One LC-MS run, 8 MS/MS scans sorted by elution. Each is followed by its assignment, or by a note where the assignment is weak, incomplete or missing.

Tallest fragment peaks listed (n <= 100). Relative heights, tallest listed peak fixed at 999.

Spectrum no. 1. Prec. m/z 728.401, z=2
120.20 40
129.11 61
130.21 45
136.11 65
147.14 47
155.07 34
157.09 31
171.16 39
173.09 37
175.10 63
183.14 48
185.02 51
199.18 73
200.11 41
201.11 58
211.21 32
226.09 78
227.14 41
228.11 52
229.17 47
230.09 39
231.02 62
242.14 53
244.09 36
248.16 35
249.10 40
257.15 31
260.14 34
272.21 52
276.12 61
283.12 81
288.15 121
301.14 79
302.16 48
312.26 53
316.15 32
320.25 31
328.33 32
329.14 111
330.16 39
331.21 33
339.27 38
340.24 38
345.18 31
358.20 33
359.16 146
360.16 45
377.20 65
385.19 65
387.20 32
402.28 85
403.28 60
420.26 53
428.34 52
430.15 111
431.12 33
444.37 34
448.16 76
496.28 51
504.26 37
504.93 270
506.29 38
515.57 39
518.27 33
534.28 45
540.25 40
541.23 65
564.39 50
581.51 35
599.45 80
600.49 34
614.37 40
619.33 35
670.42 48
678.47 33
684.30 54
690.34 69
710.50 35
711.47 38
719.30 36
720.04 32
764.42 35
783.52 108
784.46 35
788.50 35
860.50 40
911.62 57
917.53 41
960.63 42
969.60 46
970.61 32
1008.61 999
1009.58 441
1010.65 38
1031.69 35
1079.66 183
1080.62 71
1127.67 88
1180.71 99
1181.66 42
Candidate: AGFTAPQIELVGPR (50%); AGFTAPQLELVGPR (50%)
The sequence fits with Ile and with Leu.
Annotated peaks (best match): Imm-F (120.20) | b2 (129.11) | y1-H2O (157.09) | y1 (175.10) | a3 (248.16) | y2 (272.21) | b3 (276.12) | y3 (329.14) | b4-H2O (359.16) | b4-H2O iso1 (360.16) | b4 (377.20) | a5 (420.26) | y4 (428.34) | b5-H2O (430.15) | b5-H2O iso1 (431.12) | b5 (448.16) | y9²⁺ (504.93) | y6 (670.42) | y7 (783.52) | y7 iso1 (784.46) | y8 (911.62) | y9 (1008.61) | y9 iso1 (1009.58) | y10 (1079.66) | y10 iso1 (1080.62) | b11 (1127.67) | y11 (1180.71) | y11 iso1 (1181.66)

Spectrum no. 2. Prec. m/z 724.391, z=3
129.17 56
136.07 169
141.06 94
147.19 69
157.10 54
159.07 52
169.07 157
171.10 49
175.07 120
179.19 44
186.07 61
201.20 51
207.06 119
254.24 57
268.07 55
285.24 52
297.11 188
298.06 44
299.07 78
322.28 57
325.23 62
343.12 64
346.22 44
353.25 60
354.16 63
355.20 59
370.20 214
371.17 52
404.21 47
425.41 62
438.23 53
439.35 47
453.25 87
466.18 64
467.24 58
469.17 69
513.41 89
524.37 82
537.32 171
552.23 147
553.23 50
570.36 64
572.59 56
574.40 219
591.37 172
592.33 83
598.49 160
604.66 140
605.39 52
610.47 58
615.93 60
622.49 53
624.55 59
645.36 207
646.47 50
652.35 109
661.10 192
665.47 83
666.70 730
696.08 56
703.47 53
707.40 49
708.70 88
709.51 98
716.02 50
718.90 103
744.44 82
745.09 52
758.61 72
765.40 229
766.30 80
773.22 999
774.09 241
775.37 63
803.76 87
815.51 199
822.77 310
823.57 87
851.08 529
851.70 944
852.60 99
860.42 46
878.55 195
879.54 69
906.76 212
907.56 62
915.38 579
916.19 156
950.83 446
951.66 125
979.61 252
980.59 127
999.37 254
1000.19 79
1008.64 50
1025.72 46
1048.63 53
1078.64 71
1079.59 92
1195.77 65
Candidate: SSPAQGVGASVSALRPDLGFVR (99%)
Species: Mus musculus
Annotated peaks: y1 or b2 (175.07) | b4-H2O (325.23) | b4 (343.12) | y3-NH3 (404.21) | b5-H2O (453.25) | y5-NH3 (574.40) | y5 (591.37) | y5 iso1 (592.33) | y11²⁺ (615.93) | y12²⁺ (665.47) | y20³⁺ (666.70) | y13²⁺ (708.70) | y14²⁺ (744.44) | y15²⁺ (773.22) | y16²⁺ (822.77) | y17²⁺ (851.08) | y18²⁺ (915.38) | y19²⁺ (950.83) | y20²⁺ or b21²⁺ (999.37)

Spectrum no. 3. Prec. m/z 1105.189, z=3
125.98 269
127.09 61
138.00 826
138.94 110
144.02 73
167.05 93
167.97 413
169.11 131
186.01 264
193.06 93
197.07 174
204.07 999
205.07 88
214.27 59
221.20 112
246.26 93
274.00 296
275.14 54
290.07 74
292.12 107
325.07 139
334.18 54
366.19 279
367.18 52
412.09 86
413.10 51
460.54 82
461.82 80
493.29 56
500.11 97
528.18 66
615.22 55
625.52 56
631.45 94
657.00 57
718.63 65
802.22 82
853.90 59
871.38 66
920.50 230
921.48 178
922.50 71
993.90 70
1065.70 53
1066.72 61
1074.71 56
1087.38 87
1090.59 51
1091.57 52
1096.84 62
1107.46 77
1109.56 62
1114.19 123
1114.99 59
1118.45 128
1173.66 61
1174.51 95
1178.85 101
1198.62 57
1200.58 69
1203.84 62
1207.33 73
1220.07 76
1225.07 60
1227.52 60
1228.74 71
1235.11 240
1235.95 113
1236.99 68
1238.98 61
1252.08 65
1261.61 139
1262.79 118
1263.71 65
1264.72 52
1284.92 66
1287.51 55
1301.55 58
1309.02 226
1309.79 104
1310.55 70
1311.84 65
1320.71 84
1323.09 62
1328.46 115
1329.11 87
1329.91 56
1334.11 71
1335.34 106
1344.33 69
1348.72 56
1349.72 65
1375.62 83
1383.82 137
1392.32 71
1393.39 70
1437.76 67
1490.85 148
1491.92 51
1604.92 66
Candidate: GYLPVQSVLESDCSETPASSPMLPHADTHSR selected as M+2 (70%)
Annotated peaks: b3²⁺ (167.97) | a2 (193.06) | b2-NH3 (204.07) | b2 (221.20) | b3 (334.18) | y4 (500.11) | y5 (615.22) | y11²⁺ (631.45) | y15²⁺ (802.22) | y8 (920.50) | b21²⁺ (1074.71) | b11 (1173.66) | y11 (1261.61) | y11 iso1 (1262.79) | y12 (1348.72)

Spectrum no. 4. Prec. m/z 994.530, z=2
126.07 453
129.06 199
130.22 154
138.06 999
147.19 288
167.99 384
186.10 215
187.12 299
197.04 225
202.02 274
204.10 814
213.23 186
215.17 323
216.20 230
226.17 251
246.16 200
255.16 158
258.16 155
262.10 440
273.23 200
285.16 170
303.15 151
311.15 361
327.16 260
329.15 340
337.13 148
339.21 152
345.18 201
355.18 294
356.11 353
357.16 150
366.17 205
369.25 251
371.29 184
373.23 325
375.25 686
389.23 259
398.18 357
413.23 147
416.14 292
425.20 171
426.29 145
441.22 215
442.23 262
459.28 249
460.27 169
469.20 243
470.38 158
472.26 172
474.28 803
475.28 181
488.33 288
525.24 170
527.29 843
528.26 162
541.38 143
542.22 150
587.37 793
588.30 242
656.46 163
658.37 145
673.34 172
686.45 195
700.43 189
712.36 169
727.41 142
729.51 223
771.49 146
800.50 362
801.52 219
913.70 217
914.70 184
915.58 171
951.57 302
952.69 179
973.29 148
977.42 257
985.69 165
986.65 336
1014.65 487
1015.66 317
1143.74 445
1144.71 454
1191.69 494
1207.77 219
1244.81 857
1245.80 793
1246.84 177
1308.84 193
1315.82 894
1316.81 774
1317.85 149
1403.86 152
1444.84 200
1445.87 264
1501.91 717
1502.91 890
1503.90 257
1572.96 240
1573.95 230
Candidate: LTNSAGEATETLNVIVLDK (99%)
Species: Mus musculus
Annotated peaks: y1-H2O (129.06) | y1 (147.19) | a2 (187.12) | b2 (215.17) | y2 (262.10) | b3-H2O (311.15) | b3 (329.15) | y3 (375.25) | b4-H2O (398.18) | b4 (416.14) | a5 (459.28) | b5-H2O (469.20) | y4 (474.28) | y4 iso1 (475.28) | b6-NH3 (527.29) | b6-NH3 iso1 (528.26) | y5 (587.37) | y5 iso1 (588.30) | y12²⁺ (658.37) | b7 (673.34) | y6 (686.45) | b8-NH3 (727.41) | y7 (800.50) | y7 iso1 (801.52) | y8 (913.70) | precursor-H2O²⁺ (985.69) | y9 (1014.65) | y9 iso1 (1015.66) | y10 (1143.74) | y11 (1244.81) | y11 iso1 (1245.80) | y12 (1315.82) | y12 iso1 (1316.81) | y13 (1444.84) | y14 (1501.91) | y15 (1572.96) | y15 iso1 (1573.95)

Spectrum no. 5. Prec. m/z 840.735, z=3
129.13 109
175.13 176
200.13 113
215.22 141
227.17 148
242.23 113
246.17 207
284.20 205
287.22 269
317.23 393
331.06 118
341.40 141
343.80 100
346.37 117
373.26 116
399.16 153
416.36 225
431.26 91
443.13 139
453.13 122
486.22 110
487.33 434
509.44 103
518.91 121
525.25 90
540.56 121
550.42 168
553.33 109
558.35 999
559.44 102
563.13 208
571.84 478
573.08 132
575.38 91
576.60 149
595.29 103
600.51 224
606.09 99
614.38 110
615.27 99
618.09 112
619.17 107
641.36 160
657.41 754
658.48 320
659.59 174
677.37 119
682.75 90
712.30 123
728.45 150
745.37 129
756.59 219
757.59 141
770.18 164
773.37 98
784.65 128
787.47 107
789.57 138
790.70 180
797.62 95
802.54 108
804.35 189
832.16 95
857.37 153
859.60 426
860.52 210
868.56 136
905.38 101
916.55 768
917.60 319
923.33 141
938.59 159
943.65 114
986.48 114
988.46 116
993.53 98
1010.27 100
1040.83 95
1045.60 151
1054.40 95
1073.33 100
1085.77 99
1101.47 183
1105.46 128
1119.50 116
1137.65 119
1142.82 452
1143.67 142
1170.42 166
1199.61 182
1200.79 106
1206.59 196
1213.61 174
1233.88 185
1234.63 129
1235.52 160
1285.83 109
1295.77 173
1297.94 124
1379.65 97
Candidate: GAASSTDSLDTLSN[Deamidated]GPEGCVVAAVAAR (90%)
Species: Mus musculus
Annotated peaks: b2 (129.13) | y1 (175.13) | b3 (200.13) | y2 (246.17) | b4 (287.22) | y3 (317.23) | y4 (416.36) | y5 (487.33) | y6 (558.35) | y6 iso1 (559.44) | y12²⁺ (571.84) | y13²⁺ (600.51) | y7 (657.41) | y7 iso1 (658.48) | b8 (677.37) | y8 (756.59) | y9 (859.60) | y9 iso1 (860.52) | b10 (905.38) | y10 (916.55) | y10 iso1 (917.60) | b11-H2O (988.46) | y11 (1045.60) | b12 (1119.50) | y12 (1142.82) | y12 iso1 (1143.67) | y13 (1199.61) | y13 iso1 (1200.79) | b13 (1206.59)

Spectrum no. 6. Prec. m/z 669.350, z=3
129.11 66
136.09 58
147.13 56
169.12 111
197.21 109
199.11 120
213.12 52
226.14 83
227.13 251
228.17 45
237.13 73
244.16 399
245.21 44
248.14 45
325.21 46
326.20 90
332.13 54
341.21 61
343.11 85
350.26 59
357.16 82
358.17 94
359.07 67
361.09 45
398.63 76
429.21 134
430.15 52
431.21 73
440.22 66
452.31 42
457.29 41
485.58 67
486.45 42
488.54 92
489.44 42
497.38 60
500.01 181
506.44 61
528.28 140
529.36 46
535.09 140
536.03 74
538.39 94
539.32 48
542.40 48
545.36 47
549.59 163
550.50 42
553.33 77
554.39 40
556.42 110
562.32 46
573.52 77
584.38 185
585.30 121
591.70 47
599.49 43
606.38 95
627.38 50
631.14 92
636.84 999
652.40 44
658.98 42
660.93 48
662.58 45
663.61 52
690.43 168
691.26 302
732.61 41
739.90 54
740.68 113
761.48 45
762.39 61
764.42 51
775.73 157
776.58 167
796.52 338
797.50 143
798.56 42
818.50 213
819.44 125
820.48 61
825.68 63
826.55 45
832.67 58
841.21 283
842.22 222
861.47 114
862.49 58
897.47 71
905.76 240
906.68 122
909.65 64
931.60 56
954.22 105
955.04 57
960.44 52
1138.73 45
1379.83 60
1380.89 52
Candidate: VPEMAVPDVHLPDVQLPK and a sodium ion in place of a proton (+21.982 Da), position not fixed by the fragments (90%)
Species: Mus musculus
Annotated peaks: y1-H2O (129.11) | y1 (147.13) | a2 (169.12) | b2 (197.21) | y2-H2O (226.14) | y2-NH3 (227.13) | y2 (244.16) | b3 (326.20) | y3 (357.16) | a4 (429.21) | b4 (457.29) | b5 (528.28) | b5 iso1 (529.36) | b10²⁺ (549.59) | y10²⁺ (573.52) | y5 (584.38) | b6 (627.38) | y12²⁺ (690.43) | y13²⁺ (739.90) | b14²⁺ (761.48) | y14²⁺ (775.73) | y7 (796.52) | y7 iso1 (797.50) | y15²⁺ (841.21) | b8 (861.47) | b8 iso1 (862.49) | y16²⁺ (905.76) | y8 (909.65) | y17²⁺ (954.22) | b9 (960.44) | y12 (1379.83) | y12 iso1 (1380.89)

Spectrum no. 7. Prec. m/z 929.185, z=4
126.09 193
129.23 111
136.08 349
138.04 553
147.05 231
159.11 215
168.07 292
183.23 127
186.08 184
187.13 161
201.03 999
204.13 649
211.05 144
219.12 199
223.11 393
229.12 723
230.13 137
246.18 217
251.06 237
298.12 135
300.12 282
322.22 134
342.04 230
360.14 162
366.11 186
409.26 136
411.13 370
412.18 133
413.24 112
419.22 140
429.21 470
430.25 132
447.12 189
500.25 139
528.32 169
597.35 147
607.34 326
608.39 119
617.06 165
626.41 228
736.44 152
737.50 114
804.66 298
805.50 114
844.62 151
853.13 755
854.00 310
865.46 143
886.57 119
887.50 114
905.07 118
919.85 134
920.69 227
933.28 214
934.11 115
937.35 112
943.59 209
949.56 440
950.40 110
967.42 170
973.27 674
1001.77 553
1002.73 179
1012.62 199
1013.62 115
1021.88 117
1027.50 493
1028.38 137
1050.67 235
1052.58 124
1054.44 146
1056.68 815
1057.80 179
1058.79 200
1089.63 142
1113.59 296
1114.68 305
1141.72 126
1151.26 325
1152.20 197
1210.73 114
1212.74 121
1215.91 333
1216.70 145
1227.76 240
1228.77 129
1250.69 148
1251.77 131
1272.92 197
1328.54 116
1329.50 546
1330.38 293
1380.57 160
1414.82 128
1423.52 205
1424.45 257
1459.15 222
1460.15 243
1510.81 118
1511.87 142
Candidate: EVMSVSYASTNLEWLHGCPPPYHTFEEPTYVK selected as M+2 (90%); EVMSVSYASTN[Deamidated]LEWLHGCPPPYHTFEEPTYVK selected as M+1 (5%)
Deamidation and a 13C precursor both add about 1 Da.
Annotated peaks (best match): Imm-Y (136.08) | y1 (147.05) | Imm-W (159.11) | a2 (201.03) | b2-H2O (211.05) | b2 (229.12) | y2 (246.18) | b3 (360.14) | y3 (409.26) | b4-H2O (429.21) | b4-H2O iso1 (430.25) | b4 (447.12) | b5-H2O or b10²⁺ (528.32) | y5 (607.34) | y5 iso1 (608.39) | y6 (736.44) | y14²⁺ (853.13) | y7 (865.46) | y22³⁺ (886.57) | y16²⁺ (933.28) | y24³⁺ (949.56) | y25³⁺ (973.27) | y17²⁺ (1001.77) | y8 (1012.62) | y8 iso1 (1013.62) | y26³⁺ or a10 (1027.50) | y9 (1113.59) | y19²⁺ (1151.26) | y20²⁺ (1215.91) | y10 (1250.69) | y10 iso1 (1251.77) | y22²⁺ (1329.50) | b25²⁺ (1424.45) | y25²⁺ (1459.15) | y12 (1510.81)

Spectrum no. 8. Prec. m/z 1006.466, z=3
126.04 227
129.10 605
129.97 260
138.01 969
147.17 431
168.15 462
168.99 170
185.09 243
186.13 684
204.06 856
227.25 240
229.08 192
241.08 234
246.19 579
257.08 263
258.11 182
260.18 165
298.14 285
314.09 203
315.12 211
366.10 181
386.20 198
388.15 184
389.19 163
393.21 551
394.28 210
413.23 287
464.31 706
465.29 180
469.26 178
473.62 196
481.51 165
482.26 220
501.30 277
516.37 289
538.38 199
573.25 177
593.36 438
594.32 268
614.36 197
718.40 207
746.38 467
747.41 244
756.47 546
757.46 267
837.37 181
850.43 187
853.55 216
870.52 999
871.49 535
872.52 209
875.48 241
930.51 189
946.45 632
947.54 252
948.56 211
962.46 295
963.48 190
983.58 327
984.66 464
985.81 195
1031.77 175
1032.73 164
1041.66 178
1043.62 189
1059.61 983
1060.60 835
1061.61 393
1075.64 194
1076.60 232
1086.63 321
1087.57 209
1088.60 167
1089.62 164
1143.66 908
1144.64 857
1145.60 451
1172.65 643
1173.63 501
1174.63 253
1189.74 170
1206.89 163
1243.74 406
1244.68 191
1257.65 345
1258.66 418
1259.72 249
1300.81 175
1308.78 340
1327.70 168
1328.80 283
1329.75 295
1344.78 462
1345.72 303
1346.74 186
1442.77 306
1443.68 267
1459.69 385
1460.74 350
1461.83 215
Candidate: MKEEEVEALLAGQEDSN[Deamidated]GCINYEAFVK (55%); MKEEEVEALLAGQEDSNGCINYEAFVK selected as M+1 (20%); MKEEEVEALLAGQ[Deamidated]EDSNGCINYEAFVK (10%); MKEEEVEALLAGQEDSNGCIN[Deamidated]YEAFVK (10%)
Species: Mus musculus
Annotated peaks (best match): y1-H2O (129.10) | y1 (147.17) | y2 (246.19) | b2 (260.18) | y3 (393.21) | y3 iso1 (394.28) | y4 (464.31) | y4 iso1 (465.29) | b4-NH3 (501.30) | y5 (593.36) | a6 (718.40) | b6 (746.38) | b6 iso1 (747.41) | y6 (756.47) | y6 iso1 (757.46) | y15-H2O²⁺ (850.43) | y7 (870.52) | y7 iso1 (871.49) | b7 (875.48) | b8 (946.45) | b8 iso1 (947.54) | y8 (983.58) | b9 (1059.61) | b9 iso1 (1060.60) | y9 (1086.63) | y9 iso1 (1087.57) | y10 (1143.66) | b10 (1172.65) | b10 iso1 (1173.63) | b11 (1243.74) | b11 iso1 (1244.68) | y11 (1258.66) | y11 iso1 (1259.72) | b12 (1300.81) | y12-H2O (1327.70)

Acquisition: Sample source (organism): Mus musculus. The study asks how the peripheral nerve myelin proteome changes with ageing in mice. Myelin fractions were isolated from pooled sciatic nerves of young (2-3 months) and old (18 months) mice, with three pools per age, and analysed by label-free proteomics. Myelin isolated by sucrose gradient ultracentrifugation; SDS/DTT lysis, iodoacetamide alkylation, acetone precipitation, LysC/trypsin digestion, HLB desalting; nanoAcquity C18 nanoLC with Orbitrap Fusion Lumos, label-free DDA, MaxQuant iBAQ. Conditions of this sample: strain: C57BL/6J; material: sciatic nerve myelin fraction (pooled nerves); extract: myelin isolated by sucrose gradient ultracentrifugation. The protease used was trypsin. Fragmentation was carried out by HCD, with Orbitrap Fusion Lumos as the instrument. Fragment m/z values are accurate only to about 0.5.